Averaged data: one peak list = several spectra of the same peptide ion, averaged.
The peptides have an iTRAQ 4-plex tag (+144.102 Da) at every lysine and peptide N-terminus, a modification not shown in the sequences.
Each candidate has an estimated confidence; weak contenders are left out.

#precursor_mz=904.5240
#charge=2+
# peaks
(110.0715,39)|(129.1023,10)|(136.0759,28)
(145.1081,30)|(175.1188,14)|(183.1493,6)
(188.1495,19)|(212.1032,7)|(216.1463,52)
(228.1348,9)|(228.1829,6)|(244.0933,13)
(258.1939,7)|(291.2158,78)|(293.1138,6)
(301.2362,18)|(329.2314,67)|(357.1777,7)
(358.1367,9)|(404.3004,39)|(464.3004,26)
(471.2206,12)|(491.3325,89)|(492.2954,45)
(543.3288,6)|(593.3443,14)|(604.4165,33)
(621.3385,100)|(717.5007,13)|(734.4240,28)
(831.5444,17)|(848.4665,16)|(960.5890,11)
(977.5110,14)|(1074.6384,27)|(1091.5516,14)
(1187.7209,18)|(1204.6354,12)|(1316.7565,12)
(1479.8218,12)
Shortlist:
- AIYEINENLISLK | 0.99
Monoisotopic mass: 1807.0335 Da
Bond coverage: 12 of 12
Residues whose order the peaks leave open: none
Assigned peaks: immonium Y 136.0759, intact tag 145.1081, a(1) 188.1495, b(1) 216.1463, internal IN 228.1348, internal NE 244.0933, y(1) 291.2158, internal YE 293.1138, a(2) 301.2362, b(2) 329.2314, internal EIN 357.1777, internal NEN 358.1367, y(2) 404.3004, a(3) 464.3004, internal INEN 471.2206, y(3) 491.3325, b(3) 492.2954, a(4) 593.3443, y(4) 604.4165, b(4) 621.3385, y(5) 717.5007, b(5) 734.4240, y(6) 831.5444, b(6) 848.4665, y(7) 960.5890, b(7) 977.5110, y(8) 1074.6384, b(8) 1091.5516, y(9) 1187.7209, b(9) 1204.6354, y(10) 1316.7565, y(11) 1479.8218

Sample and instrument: Sample organism: Plasmodium falciparum. Method used for fragmentation: HCD.